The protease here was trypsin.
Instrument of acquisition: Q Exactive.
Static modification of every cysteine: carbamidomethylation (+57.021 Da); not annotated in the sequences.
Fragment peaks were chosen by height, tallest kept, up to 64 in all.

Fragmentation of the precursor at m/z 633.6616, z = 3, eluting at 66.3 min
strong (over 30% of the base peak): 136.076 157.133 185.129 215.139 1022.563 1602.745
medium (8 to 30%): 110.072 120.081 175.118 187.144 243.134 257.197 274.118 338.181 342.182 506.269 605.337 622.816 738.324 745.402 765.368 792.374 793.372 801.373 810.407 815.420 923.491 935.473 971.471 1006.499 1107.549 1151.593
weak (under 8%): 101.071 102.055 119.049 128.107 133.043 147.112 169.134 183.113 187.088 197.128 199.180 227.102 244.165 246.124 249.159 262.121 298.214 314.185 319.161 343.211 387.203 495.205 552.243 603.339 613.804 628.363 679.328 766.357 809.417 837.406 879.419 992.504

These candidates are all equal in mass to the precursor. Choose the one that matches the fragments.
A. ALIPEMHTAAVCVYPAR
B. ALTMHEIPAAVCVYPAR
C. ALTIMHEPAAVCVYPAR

A

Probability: 99%
Assignments:
185.129 → b2
157.133 → a2
136.076 → imm Y
1107.549 → y10
801.373 → y14 2+
506.269 → y4
935.473 → y8
175.118 → y1
1006.499 → y9
605.337 → y5
110.072 → imm H
765.368 → y6
622.816 → y11 2+
792.374 → y14-H2O 2+
298.214 → b3
133.043 → imm C(cam)
343.211 → y3
679.328 → y12-H2O 2+
102.055 → imm E
613.804 → y11-H2O 2+